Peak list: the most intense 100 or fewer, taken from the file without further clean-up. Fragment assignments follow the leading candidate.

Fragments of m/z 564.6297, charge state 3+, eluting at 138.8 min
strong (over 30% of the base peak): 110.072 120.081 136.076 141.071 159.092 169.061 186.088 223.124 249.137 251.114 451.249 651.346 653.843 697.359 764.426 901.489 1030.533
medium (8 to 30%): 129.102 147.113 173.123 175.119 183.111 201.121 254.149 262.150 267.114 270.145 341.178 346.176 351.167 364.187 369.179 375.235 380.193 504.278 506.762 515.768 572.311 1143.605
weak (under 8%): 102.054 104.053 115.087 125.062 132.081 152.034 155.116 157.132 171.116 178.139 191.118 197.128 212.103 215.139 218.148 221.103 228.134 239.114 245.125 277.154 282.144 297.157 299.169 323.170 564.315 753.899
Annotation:
175.119: y_1 +R
262.150: y_2 +S
375.235: y_3 +I
504.278: y_4 +E
651.346: y_5 +F
764.426: y_6 +I
901.489: y_7 +H
451.249: y_7^2
1030.533: y_8 +E
515.768: y_8^2
1143.605: y_9 +I
572.311: y_9^2
653.843: y_10^2 +Y
697.359: y_11^2 +S
753.899: y_12^2 +L
186.088: b_2 +AN
299.169: b_3 +L
245.125: y_2-NH3
506.762: y_8-H2O^2
169.061: b_2-NH3
282.144: b_3-NH3
369.179: b_4-NH3
201.121: int(LS)
228.134: int(NL)
277.154: int(YI)
346.176: int(LSY-H2O)
364.187: int(LSY)
380.193: int(IEH)
102.054: imm E
110.072: imm H
120.081: imm F
136.076: imm Y
Peptide: ANLSYIEHIFEISR [very high, 99%]
Mods: none
Molecular formula: C77H118N20O23
Theoretical neutral mass: 1690.8679 Da
Mass error: -0.4 ppm
Bonds covered: 12 of 13
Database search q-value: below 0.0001
Protein: Astrocytic phosphoprotein PEA-15 (LOC107049501, A0A3Q2UPE8)
Species: Gallus gallus
Measured neutral mass: 1690.867 Da

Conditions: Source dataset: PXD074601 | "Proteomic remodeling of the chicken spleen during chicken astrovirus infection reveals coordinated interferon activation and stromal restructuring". Sample organism: Gallus gallus. Conditions of this sample: strain: specific-pathogen-free White Leghorn; material: spleen; time: 4 days post-infection. The enzyme used for digestion was trypsin. The data come from Q Exactive.